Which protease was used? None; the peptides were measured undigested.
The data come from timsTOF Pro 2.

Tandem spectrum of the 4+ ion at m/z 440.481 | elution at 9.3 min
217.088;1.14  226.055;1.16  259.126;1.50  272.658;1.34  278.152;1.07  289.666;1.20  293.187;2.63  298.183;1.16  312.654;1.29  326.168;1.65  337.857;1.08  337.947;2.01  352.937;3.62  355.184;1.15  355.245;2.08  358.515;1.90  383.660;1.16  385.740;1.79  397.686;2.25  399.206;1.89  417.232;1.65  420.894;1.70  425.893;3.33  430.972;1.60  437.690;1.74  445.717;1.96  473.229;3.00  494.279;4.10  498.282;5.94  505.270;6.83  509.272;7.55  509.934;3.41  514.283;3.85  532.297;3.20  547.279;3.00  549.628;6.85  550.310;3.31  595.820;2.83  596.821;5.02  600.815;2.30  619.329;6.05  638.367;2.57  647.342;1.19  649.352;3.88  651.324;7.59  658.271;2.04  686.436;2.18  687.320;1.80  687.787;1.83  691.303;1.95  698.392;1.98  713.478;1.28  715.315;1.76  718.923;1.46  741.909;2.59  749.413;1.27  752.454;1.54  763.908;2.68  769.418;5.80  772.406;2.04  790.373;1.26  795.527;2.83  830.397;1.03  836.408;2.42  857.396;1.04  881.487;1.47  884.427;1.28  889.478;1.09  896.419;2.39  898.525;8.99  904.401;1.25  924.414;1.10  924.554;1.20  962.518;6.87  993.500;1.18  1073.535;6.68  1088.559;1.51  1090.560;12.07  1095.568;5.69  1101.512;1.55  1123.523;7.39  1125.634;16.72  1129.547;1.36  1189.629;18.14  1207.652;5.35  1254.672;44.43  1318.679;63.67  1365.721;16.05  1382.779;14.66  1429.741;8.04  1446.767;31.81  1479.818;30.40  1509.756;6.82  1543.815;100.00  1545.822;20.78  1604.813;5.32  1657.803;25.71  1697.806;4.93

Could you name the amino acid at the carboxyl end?
Arginine, i.e. R.

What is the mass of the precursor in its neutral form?
Mass (neutral) 1757.895 Da, computed as (m/z − 1.00728) × 4.

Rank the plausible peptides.
1) TNPKEVQEM[Oxidation]RNKIR - 0.99

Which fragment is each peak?
- 686.436: y5
- 417.232: y6++
- 962.518: y7
- 1090.560: y8
- 1189.629: y9
- 1318.679: y10
- 1446.767: y11
- 1543.815: y12
- 772.406: y12++
- 399.206: b7++
- 1073.535: y8-NH3
- 1125.634: y9-CH4SO
- 1254.672: y10-CH4SO
- 1382.779: y11-CH4SO
- 1429.741: y11-NH3
- 1479.818: y12-CH4SO
- 763.908: y12-NH3++
- 651.324: b6-H2O
- 326.168: b6-H2O++

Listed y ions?
y5, y6, y7, y8, y9, y10, y11 and y12.

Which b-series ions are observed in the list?
b7.

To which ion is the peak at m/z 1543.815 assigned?
The peak at m/z 1543.815 belongs to y12, i.e. the last 12 residues (PKEVQEMRNKIR), charge 1+.